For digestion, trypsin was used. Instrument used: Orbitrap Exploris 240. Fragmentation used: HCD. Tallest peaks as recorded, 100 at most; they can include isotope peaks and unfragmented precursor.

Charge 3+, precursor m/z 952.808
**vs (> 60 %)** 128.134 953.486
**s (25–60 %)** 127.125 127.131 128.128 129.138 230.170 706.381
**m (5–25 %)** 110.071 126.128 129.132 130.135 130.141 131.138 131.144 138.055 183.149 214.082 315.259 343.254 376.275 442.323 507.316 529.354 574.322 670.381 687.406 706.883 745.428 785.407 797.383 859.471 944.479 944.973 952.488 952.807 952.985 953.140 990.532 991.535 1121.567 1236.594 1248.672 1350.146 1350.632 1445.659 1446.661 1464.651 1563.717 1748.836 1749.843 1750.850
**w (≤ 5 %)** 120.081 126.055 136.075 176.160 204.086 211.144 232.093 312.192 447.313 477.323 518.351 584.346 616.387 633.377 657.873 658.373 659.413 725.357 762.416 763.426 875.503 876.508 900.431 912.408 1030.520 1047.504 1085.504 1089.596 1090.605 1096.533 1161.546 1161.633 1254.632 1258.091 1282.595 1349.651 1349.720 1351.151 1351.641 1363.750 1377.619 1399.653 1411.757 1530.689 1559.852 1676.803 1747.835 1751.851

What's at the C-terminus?
That is lysine (K).

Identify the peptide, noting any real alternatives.
(tmt)-LC(cam)AIPNLREN(deam)YGELADC(cam)C(cam)TK(tmt) [0.98]

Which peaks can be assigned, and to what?
376.28 = y(1)+, 477.32 = y(2)+, 797.38 = y(4)+, 912.41 = y(5)+, 1096.53 = y(7)+, 1282.60 = y(9)+, 1445.66 = y(10)+, 1085.50 = y(16)++, 343.25 = b(1)+, 574.32 = b(3)+, 687.41 = b(4)+, 584.35 = b(8)++, 1411.76 = b(10)+, 706.38 = b(10)++, 1030.52 = b(16)++, 315.26 = a(1)+, 659.41 = a(4)+, 952.81 = precursor+++, 725.36 = PNLREN(deam) internal, 136.08 = immonium Y, 230.17 = cleaved tag, 126.13 = reporter ion, 127.13 = reporter ion, 127.13 = reporter ion, 128.13 = reporter ion, 128.13 = reporter ion, 129.13 = reporter ion, 129.14 = reporter ion, 130.14 = reporter ion, 130.14 = reporter ion, 131.14 = reporter ion, 131.14 = reporter ion, 706.88 = b(10)++ isotope, 953.14 = precursor+++ isotope, 1446.66 = y(10)+ isotope